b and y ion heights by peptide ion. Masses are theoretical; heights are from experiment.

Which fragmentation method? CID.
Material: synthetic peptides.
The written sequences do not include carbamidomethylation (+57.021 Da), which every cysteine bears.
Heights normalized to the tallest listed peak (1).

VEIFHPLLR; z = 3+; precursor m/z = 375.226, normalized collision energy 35
[175.119]=0.03 = y1
[201.147]=0.20 = y3++
[229.118]=0.27 = b2
[249.674]=0.11 = y4++
[288.203]=0.01 = y2
[313.668]=0.02 = b5++
[318.203]=0.11 = y5++
[342.202]=0.02 = b3
[362.195]=0.01 = b6++
[391.737]=0.10 = y6++
[401.287]=0.01 = y3
[418.737]=0.01 = b7++
[448.279]=1.00 = y7++
[475.279]=0.01 = b8++
[489.271]=0.01 = b4
[498.340]=0.10 = y4
[512.801]=0.48 = y8++
[626.330]=0.02 = b5
[635.399]=0.02 = y5
[723.382]=0.01 = b6
[782.467]=0.01 = y6
[836.466]=0.01 = b7

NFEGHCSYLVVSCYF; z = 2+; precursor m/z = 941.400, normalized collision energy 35
[329.150]=0.10 = y2
[391.161]=0.02 = b3
[448.183]=0.01 = b4
[489.180]=0.11 = y3
[498.187]=0.01 = b8++
[554.729]=0.01 = b9++
[576.212]=0.34 = y4
[585.242]=0.02 = b5
[604.264]=0.08 = b10++
[653.798]=0.19 = b11++
[675.281]=0.34 = y5
[697.314]=0.04 = b12++
[717.813]=0.01 = y11++
[745.272]=0.03 = b6
[746.323]=0.02 = y12++
[774.349]=0.21 = y6
[777.329]=0.07 = b13++
[810.845]=0.08 = y13++
[832.304]=0.03 = b7
[858.861]=0.40 = b14++
[884.379]=0.03 = y14++
[887.433]=0.17 = y7
[995.368]=0.11 = b8
[1050.496]=0.03 = y8
[1108.452]=0.27 = b9
[1137.529]=0.01 = y9
[1207.520]=0.79 = b10
[1297.559]=0.02 = y10
[1306.589]=1.00 = b11
[1393.620]=0.14 = b12
[1434.618]=0.01 = y11
[1491.640]=0.02 = y12
[1553.651]=0.06 = b13
[1620.682]=0.01 = y13

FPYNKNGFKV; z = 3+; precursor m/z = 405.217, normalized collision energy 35
[118.086]=0.01 = y1
[123.594]=0.01 = y2++
[197.128]=0.01 = y3++
[245.128]=0.13 = b2
[246.181]=0.07 = y2
[282.661]=0.05 = y5++
[325.668]=0.03 = b5++
[346.708]=0.11 = y6++
[382.690]=0.10 = b6++
[393.250]=0.06 = y3
[408.192]=0.01 = b3
[411.201]=0.01 = b7++
[450.271]=0.10 = y4
[484.735]=0.08 = b8++
[485.261]=0.96 = y8++
[522.235]=0.02 = b4
[533.788]=1.00 = y9++
[548.782]=0.10 = b9++
[564.314]=0.08 = y5
[650.330]=0.09 = b5
[692.409]=0.04 = y6
[806.452]=0.01 = y7
[821.394]=0.01 = b7
[968.462]=0.01 = b8
[969.515]=0.01 = y8

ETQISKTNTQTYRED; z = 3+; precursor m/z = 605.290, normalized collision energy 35
[210.098]=0.01 = y3++
[231.098]=0.01 = b2
[263.087]=0.01 = y2
[291.630]=0.01 = y4++
[342.153]=0.05 = y5++
[344.187]=0.01 = b6++
[359.156]=0.02 = b3
[394.711]=0.01 = b7++
[406.183]=0.03 = y6++
[419.188]=0.04 = y3
[451.733]=0.01 = b8++
[456.707]=0.06 = y7++
[472.240]=0.03 = b4
[502.256]=0.02 = b9++
[513.728]=0.01 = y8++
[559.272]=0.01 = b5
[564.252]=0.03 = y9++
[566.286]=0.02 = b10++
[582.252]=0.18 = y4
[616.810]=0.01 = b11++
[628.299]=0.10 = y10++
[671.815]=1.00 = y11++
[683.299]=0.28 = y5
[687.367]=0.01 = b6
[698.341]=0.01 = b12++
[728.357]=0.38 = y12++
[776.392]=0.03 = b13++
[788.415]=0.01 = b7
[792.387]=0.18 = y13++
[811.358]=0.07 = y6
[840.913]=0.02 = b14++
[842.910]=0.01 = y14++
[902.458]=0.01 = b8
[912.406]=0.01 = y7
[1003.505]=0.01 = b9
[1026.449]=0.01 = y8
[1127.496]=0.01 = y9
[1131.564]=0.01 = b10
[1232.612]=0.01 = b11

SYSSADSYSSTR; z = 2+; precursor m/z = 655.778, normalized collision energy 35
[251.103]=0.22 = b2
[276.167]=0.05 = y2
[338.135]=0.12 = b3
[363.199]=0.18 = y3
[408.180]=0.02 = y7++
[425.167]=0.04 = b4
[450.231]=0.57 = y4
[487.215]=0.01 = y9++
[496.204]=0.15 = b5
[530.731]=0.76 = y10++
[611.231]=0.20 = b6
[612.262]=0.09 = y11++
[613.294]=0.27 = y5
[698.263]=0.08 = b7
[700.326]=0.42 = y6
[815.353]=0.96 = y7
[861.326]=0.17 = b8
[886.390]=0.47 = y8
[948.358]=0.10 = b9
[973.422]=0.49 = y9
[1035.390]=0.03 = b10
[1060.454]=1.00 = y10
[1136.438]=0.02 = b11